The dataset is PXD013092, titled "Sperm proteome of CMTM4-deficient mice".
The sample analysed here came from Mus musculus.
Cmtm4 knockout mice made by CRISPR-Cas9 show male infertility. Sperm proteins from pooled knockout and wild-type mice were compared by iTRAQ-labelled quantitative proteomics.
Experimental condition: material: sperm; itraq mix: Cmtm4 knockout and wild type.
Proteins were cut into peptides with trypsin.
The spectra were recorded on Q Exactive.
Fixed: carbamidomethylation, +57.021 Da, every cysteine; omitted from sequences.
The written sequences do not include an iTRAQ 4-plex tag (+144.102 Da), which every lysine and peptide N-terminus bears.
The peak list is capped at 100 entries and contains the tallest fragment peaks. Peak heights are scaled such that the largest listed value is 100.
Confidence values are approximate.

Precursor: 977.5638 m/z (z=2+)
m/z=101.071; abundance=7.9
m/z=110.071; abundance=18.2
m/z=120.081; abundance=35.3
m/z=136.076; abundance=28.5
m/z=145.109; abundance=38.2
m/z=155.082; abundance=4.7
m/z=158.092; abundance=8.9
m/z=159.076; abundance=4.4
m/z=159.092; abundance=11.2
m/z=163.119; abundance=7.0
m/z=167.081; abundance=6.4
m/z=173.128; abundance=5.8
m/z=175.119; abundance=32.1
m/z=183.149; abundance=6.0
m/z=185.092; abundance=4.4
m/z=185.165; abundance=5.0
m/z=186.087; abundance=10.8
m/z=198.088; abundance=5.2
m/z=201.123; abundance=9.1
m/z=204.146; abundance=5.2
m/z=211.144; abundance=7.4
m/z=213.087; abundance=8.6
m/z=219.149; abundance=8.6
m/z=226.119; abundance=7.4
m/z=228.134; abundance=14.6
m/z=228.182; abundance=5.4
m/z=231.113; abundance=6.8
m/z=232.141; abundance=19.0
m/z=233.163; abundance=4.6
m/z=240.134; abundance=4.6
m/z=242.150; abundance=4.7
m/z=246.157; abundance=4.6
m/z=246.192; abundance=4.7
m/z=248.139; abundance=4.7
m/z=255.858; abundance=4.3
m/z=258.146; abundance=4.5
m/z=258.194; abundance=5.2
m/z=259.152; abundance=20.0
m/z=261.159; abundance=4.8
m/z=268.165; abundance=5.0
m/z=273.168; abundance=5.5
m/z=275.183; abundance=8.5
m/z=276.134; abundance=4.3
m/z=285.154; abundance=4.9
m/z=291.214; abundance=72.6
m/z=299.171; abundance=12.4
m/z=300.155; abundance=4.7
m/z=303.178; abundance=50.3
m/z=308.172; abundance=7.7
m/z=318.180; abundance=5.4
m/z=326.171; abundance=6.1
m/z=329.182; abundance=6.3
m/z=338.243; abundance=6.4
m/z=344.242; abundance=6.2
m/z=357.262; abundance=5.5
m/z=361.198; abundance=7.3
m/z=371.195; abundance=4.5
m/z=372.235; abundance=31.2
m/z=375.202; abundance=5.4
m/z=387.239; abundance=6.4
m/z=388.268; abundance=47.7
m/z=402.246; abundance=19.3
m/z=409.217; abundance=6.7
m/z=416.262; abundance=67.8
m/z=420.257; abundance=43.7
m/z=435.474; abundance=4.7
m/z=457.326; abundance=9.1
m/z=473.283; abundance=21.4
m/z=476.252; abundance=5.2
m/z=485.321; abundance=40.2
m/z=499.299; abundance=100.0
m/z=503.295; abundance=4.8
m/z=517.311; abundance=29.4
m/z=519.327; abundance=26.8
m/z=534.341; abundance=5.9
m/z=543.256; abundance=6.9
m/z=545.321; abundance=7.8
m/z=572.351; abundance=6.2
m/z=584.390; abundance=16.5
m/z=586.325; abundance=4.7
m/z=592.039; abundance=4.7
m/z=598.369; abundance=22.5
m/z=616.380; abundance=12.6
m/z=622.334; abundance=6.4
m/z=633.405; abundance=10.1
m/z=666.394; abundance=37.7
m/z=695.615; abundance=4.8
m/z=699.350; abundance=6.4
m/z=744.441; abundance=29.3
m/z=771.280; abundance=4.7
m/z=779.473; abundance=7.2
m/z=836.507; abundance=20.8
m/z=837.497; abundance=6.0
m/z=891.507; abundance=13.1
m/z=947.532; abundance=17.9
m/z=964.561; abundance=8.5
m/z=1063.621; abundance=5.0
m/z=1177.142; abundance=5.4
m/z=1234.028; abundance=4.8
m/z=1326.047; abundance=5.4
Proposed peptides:
#1 SALTVQFVQGIFVEK | 99%
Chemical formula: C86[13C]6H148N20[15N]2O24
Bond coverage: 14 of 14
Measured neutral mass: 1953.113 Da
Order taken from the database: none
Matched peaks:
m/z 291.214: y1
m/z 420.257: y2
m/z 519.327: y3
m/z 666.394: y4
m/z 779.473: y5
m/z 836.507: y6
m/z 964.561: y7
m/z 1063.621: y8
m/z 232.141: b1
m/z 303.178: b2
m/z 416.262: b3
m/z 517.311: b4
m/z 616.380: b5
m/z 744.441: b6
m/z 891.507: b7
m/z 402.246: y2-H2O
m/z 947.532: y7-NH3
m/z 499.299: b4-H2O
m/z 598.369: b5-H2O
m/z 204.146: a1
m/z 275.183: a2
m/z 388.268: a3
m/z 158.092: internal QG-CO
m/z 173.128: internal TV-CO
m/z 186.087: internal QG
m/z 201.123: internal TV
m/z 228.134: internal VQ
m/z 233.163: internal IF-CO
m/z 248.139: internal QF-CO
m/z 261.159: internal IF
m/z 276.134: internal QF
m/z 285.154: internal VQG
m/z 299.171: internal QGI
m/z 318.180: internal GIF
m/z 329.182: internal TVQ
m/z 375.202: internal VQF
m/z 476.252: internal TVQF
m/z 101.071: immonium Q
m/z 120.081: immonium F
m/z 145.109: tag ion